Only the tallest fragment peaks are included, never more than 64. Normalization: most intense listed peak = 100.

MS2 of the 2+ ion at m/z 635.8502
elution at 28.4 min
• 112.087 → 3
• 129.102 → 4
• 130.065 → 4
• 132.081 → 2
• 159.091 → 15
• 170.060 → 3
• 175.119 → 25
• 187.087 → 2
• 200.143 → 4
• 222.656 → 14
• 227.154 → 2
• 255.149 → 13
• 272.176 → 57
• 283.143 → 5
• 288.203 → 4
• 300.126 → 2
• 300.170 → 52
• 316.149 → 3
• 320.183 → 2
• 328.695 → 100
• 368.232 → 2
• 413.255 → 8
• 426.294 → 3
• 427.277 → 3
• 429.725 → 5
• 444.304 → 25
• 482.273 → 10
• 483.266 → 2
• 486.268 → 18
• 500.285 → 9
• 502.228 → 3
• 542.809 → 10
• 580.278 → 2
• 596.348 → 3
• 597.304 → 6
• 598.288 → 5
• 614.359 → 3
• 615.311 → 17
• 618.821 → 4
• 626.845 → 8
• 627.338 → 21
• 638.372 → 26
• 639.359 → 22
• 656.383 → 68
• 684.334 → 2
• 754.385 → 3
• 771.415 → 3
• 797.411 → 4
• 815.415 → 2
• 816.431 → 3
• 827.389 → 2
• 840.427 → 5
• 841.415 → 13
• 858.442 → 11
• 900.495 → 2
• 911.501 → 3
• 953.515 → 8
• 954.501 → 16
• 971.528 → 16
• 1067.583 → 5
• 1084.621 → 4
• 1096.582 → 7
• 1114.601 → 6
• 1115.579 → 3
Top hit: WLISDPDLRR [99%]
Theoretical neutral mass: 1269.6830 Da
Bonds covered: 7 of 9
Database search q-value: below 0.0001
Organism: Akkermansia muciniphila
Peak identities:
• 112.087 → 3 "immonium R-NH3"
• 129.102 → 4 "none"
• 130.065 → 4 "none"
• 132.081 → 2 "none"
• 159.091 → 15 "immonium W"
• 170.060 → 3 "none"
• 175.119 → 25 "y1"
• 187.087 → 2 "none"
• 200.143 → 4 "none"
• 222.656 → 14 "none"
• 227.154 → 2 "none"
• 255.149 → 13 "none"
• 272.176 → 57 "a2"
• 283.143 → 5 "none"
• 288.203 → 4 "none"
• 300.126 → 2 "none"
• 300.170 → 52 "b2"
• 316.149 → 3 "int. ISD"
• 320.183 → 2 "y5-NH3++"
• 328.695 → 100 "y5++"
• 368.232 → 2 "none"
• 413.255 → 8 "b3"
• 426.294 → 3 "y3-H2O"
• 427.277 → 3 "y3-NH3"
• 429.725 → 5 "y7++"
• 444.304 → 25 "y3"
• 482.273 → 10 "b4-H2O"
• 483.266 → 2 "none"
• 486.268 → 18 "y8++"
• 500.285 → 9 "b4"
• 502.228 → 3 "none"
• 542.809 → 10 "y9++"
• 580.278 → 2 "none"
• 596.348 → 3 "none"
• 597.304 → 6 "b5-H2O"
• 598.288 → 5 "none"
• 614.359 → 3 "none"
• 615.311 → 17 "b5"
• 618.821 → 4 "none"
• 626.845 → 8 "prec-H2O++"
• 627.338 → 21 "prec-NH3++"
• 638.372 → 26 "y5-H2O"
• 639.359 → 22 "y5-NH3"
• 656.383 → 68 "y5"
• 684.334 → 2 "none"
• 754.385 → 3 "y6-NH3"
• 771.415 → 3 "y6"
• 797.411 → 4 "none"
• 815.415 → 2 "none"
• 816.431 → 3 "none"
• 827.389 → 2 "b7"
• 840.427 → 5 "y7-H2O"
• 841.415 → 13 "y7-NH3"
• 858.442 → 11 "y7"
• 900.495 → 2 "none"
• 911.501 → 3 "none"
• 953.515 → 8 "y8-H2O"
• 954.501 → 16 "y8-NH3"
• 971.528 → 16 "y8"
• 1067.583 → 5 "y9-NH3"
• 1084.621 → 4 "y9"
• 1096.582 → 7 "b9"
• 1114.601 → 6 "none"
• 1115.579 → 3 "none"

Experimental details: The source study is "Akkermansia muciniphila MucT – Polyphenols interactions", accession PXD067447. The sample under study is from Akkermansia muciniphila ATCC BAA-835. The sample: strain: MucT (ATCC BAA-835); material: cells; medium: basal medium; treatment: vehicle control; time: 21 h. Enzymatic digestion was performed using trypsin. Acquisition details: instrument Orbitrap Exploris 480, fragmentation HCD.